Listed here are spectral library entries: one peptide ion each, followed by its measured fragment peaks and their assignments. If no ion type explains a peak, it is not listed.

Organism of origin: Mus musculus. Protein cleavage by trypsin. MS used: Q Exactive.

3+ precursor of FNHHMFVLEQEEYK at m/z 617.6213
136.076	74	Y immonium
147.113	15	y(1)
215.139	78	internal LE-CO
243.134	28	internal LE
310.176	100	y(2)
334.141	24	b(5)^2+
407.677	23	b(6)^2+
457.208	25	b(7)^2+
536.233	37	b(4)
667.276	40	b(5)
679.293	35	y(5)-NH3
814.346	39	b(6)
825.361	59	y(6)
913.416	35	b(7)
938.444	77	y(7)
Probability: 99%

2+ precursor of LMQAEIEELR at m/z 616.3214
158.093	3	y(1)-NH3
173.092	2	internal AE-CO
175.119	23	y(1)
183.076	2	internal AE-H2O
200.103	4	internal QA
201.087	3	internal AE
215.139	4	internal EI-CO
217.137	45	a(2)
243.134	4	internal EI
245.132	15	b(2)
259.092	3	internal EE
260.106	12	internal MQ
288.203	44	y(2)
372.176	3	internal EIE
373.190	10	b(3)
417.246	23	y(3)
485.255	22	y(8)-H2O^2+
546.288	33	y(4)
659.372	48	y(5)
770.402	10	y(6)-H2O
788.416	55	y(6)
859.452	100	y(7)
969.500	24	y(8)-H2O
970.490	37	y(8)-NH3
987.510	82	y(8)
1118.555	5	y(9)
Probability: 99%